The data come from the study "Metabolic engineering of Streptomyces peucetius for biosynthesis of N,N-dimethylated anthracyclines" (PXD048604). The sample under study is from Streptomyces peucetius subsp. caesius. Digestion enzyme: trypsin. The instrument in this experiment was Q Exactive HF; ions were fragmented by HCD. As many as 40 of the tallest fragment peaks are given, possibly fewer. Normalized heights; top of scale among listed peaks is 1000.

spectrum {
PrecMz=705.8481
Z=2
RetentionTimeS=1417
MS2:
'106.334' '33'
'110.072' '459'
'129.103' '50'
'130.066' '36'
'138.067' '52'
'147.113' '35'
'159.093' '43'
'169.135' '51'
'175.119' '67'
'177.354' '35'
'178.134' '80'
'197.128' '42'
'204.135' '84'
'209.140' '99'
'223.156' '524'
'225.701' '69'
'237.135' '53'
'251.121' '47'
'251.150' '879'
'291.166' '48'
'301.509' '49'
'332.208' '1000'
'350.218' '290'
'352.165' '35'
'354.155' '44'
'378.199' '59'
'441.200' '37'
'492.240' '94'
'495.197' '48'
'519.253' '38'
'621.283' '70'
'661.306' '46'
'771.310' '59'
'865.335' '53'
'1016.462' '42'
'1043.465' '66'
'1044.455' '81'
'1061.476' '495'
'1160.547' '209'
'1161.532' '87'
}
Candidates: none found